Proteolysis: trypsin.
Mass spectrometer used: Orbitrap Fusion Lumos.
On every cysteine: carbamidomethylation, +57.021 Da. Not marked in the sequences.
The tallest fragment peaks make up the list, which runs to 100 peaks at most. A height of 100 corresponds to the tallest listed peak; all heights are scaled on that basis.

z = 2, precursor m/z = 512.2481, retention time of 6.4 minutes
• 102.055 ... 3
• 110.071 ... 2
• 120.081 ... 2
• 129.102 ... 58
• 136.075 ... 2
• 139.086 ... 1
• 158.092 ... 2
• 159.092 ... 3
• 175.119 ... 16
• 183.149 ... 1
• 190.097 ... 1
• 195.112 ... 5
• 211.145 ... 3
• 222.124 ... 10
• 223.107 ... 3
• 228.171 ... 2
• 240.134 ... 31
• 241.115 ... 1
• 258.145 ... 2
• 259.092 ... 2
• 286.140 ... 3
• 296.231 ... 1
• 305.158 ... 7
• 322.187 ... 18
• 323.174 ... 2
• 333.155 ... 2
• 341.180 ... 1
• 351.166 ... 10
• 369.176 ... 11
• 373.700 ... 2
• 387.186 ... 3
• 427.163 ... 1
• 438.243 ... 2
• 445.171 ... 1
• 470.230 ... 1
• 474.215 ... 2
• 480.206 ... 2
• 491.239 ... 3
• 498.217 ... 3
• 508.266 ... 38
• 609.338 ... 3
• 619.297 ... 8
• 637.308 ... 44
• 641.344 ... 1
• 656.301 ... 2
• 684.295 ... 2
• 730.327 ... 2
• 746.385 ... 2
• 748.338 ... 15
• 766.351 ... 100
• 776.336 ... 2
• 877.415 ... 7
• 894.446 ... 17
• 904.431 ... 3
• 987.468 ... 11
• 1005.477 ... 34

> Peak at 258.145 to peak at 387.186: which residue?
The two peaks differ by 129.041; this matches glutamate (E), residue mass 129.043.

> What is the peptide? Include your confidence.
EKEEWFR
Estimated confidence: 0.99

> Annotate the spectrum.
- 102.055: a1
- 120.081: F immonium
- 158.092: y1-NH3
- 159.092: W immonium
- 175.119: y1
- 240.134: b2-H2O
- 241.115: b2-NH3
- 258.145: b2
- 259.092: internal-EE
- 305.158: y2-NH3
- 322.187: y2
- 369.176: b3-H2O
- 387.186: b3
- 427.163: internal-EEW-H2O
- 445.171: internal-EEW
- 491.239: y3-NH3
- 498.217: b4-H2O
- 508.266: y3
- 619.297: y4-H2O
- 637.308: y4
- 684.295: b5-H2O
- 748.338: y5-H2O
- 766.351: y5
- 877.415: y6-NH3
- 894.446: y6

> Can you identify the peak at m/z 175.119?
For m/z 175.119, the assignment is y1: the last residue (R), charge 1+.

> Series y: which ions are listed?
y1, y2, y3, y4, y5 and y6.

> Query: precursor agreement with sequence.
Theory gives m/z 512.2483; the error is then -0.5 ppm.